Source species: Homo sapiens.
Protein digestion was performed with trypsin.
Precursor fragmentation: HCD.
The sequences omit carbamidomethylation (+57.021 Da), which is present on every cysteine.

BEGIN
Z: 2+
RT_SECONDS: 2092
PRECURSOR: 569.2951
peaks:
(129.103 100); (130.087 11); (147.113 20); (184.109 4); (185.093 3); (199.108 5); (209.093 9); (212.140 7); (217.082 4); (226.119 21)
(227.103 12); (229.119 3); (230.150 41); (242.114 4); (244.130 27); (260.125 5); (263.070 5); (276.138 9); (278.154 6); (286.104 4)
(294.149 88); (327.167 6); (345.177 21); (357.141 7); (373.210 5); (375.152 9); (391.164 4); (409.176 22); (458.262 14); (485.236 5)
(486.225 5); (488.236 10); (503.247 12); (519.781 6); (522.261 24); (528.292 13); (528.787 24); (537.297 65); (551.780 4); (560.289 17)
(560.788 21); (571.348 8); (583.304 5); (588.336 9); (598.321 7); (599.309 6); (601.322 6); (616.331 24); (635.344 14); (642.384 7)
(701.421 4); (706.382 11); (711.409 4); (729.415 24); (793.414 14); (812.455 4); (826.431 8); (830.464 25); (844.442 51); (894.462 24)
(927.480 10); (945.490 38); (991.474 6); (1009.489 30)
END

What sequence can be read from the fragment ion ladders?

The neutral mass of the precursor (m/z 569.2951, 2+) is 1136.576 Da.

The y-ion series, read from the C-terminus, with a start of 19.018 (water plus a proton):
y1 147.113: +128.095 = K
y2 294.149: +147.036 = M(+15.99)
y3 409.176: +115.027 = D
y4 522.261: +113.085 = L/I
y5 635.344: +113.083 = L/I
y6 706.382: +71.038 = A
y7 793.414: +87.032 = S
y8 894.462: +101.048 = T
y9 1009.489: +115.027 = D
From the end of the y ladder to the whole peptide (MH+): 128.09 = K

b ladder from the N-terminus, baseline proton = 1.007:
b2 244.130: +243.123 = maybe D + K, or R + S; order not shown
b3 345.177: +101.047 = T
b5 503.247: +158.070 = maybe A + S, or G + T; order not shown
b6 616.331: +113.084 = L/I
b7 729.415: +113.084 = L/I
b8 844.442: +115.027 = D
b9 991.474: +147.032 = M(+15.99)
Step from the last b ion to MH+ less water: 128.10 = K

Peptide match KDTSAILDM[Oxidation]K; calc. mass 1136.575 Da. The mass differences alone cannot distinguish L from I.

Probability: 0.99
Annotated peaks: y1-H2O+ (129.103), y2+ (294.149), precursor-CH4SO++ (537.297), b8+ (844.442), y2-CH4SO+ (230.150), y9-CH4SO+ (945.490), y9+ (1009.489), b2+ (244.130), y8-CH4SO+ (830.464), b6+ (616.331), b7+ (729.415), y8+ (894.462), y4+ (522.261), y3+ (409.176), b2-H2O+ (226.119), precursor-NH3++ (560.788), b3+ (345.177), y1+ (147.113), precursor-H2O++ (560.289), y5+ (635.344), y7+ (793.414), y4-CH4SO+ (458.262), b5+ (503.247), b2-NH3+ (227.103), y6+ (706.382), y1-NH3+ (130.087), b9-CH4SO+ (927.480), a6+ (588.336), DTSA internal (375.152), y2-H2O+ (276.138), b8-H2O+ (826.431), y5-CH4SO+ (571.348), b6-H2O+ (598.321), y6-CH4SO+ (642.384), b6-NH3+ (599.309), b9+ (991.474), b3-H2O+ (327.167), b5-NH3+ (486.225), b5-H2O+ (485.236), TSA internal (260.125), TSAI internal (373.210), DM[Oxidation] internal (263.070), b7-H2O+ (711.409), y3-H2O+ (391.164), TSA-H2O internal (242.114), a7+ (701.421), DT internal (217.082), LD internal (229.119)